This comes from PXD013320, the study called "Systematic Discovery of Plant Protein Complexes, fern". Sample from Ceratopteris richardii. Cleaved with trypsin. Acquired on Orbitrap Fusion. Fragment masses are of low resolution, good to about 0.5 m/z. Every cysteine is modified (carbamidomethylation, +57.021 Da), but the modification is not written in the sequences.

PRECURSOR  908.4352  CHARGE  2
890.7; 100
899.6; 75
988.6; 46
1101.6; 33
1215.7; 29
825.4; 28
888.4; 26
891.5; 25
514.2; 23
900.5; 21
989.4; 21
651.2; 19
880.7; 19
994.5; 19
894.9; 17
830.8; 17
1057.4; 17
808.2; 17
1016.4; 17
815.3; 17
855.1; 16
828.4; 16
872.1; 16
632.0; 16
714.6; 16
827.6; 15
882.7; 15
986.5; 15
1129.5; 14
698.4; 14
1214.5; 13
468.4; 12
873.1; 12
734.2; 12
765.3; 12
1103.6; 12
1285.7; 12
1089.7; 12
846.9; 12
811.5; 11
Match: QDDTAALLYSSGTTGTSK
Conf.: strong, 90%
Error: +1.3 ppm
Matched intensity: 34%
Bonds covered: 6 of 17
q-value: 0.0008
Measured neutral mass: 1814.856 Da
Order taken from the database: Q1-A5, G12-K18
Peak labels: b5-NH3 at 514.2 | y7 at 651.2 | b7-NH3 at 698.4 | b8-NH3 at 811.5 | y9 at 825.4 | b8 at 828.4 | precursor-H2O++ at 899.6 | y10 at 988.6 | y11 at 1101.6 | y12 at 1214.5 | y13 at 1285.7